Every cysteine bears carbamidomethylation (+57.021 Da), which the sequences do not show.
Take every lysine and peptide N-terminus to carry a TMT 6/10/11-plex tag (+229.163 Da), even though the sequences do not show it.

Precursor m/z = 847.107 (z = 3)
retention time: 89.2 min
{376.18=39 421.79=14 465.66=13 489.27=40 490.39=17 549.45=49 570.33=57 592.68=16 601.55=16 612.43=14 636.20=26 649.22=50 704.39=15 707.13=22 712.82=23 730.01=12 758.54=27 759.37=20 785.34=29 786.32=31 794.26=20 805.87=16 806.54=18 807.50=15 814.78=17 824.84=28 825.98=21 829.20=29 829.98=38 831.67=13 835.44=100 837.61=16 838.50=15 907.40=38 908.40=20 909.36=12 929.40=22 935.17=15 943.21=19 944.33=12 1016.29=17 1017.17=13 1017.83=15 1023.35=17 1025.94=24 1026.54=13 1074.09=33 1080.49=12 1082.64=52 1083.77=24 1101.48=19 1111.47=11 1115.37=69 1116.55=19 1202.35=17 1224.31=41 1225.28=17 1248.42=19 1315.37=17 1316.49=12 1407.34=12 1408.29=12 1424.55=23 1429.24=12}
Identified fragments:
m/z 376.18: y1+
m/z 489.27: y2+
m/z 490.39: y2+ isotope
m/z 549.45: b10-H2O++
m/z 570.33: b4+
m/z 592.68: b11-H2O++
m/z 601.55: b11++
m/z 636.20: y3+
m/z 649.22: b12-H2O++
m/z 707.13: y4+
m/z 712.82: y11++
m/z 785.34: b6+
m/z 794.26: y5+
m/z 805.87: y13++
m/z 929.40: b8+
m/z 1016.29: b9+
m/z 1017.17: b9+ isotope
m/z 1023.35: y7+
m/z 1025.94: b19++ or y18-H2O++
m/z 1082.64: b20++
m/z 1115.37: b10+
m/z 1116.55: b10+ isotope
m/z 1202.35: b11+
m/z 1224.31: y9+
m/z 1225.28: y9+ isotope
m/z 1424.55: y11+
Best match: GSPVSQGSSVSLNSNDSAM[Oxidation]LK
Estimated confidence: 99%
Modified residues: oxidation on M19 | Cleavages seen: 13 of 20 | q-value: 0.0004 | Taxon: Mus musculus | Measured neutral mass: 2538.299 Da | Residues whose order the peaks leave open: G1-V4, S5-Q6, G7-S8, N13-S14, N15-D16

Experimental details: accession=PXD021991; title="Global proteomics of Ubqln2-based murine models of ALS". Species listed for the study: Homo sapiens and Mus musculus. Urea lysis, reduction/alkylation, methanol-chloroform precipitation, LysC/trypsin digestion, TMT10-plex labelling, basic-pH reversed-phase fractionation (12 fractions), nanoLC C18 with SPS-MS3 on an Orbitrap Fusion. Proteolytic enzyme: trypsin. Peptide fragmentation: CID. Fragment masses are of low resolution, good to about 0.5 m/z.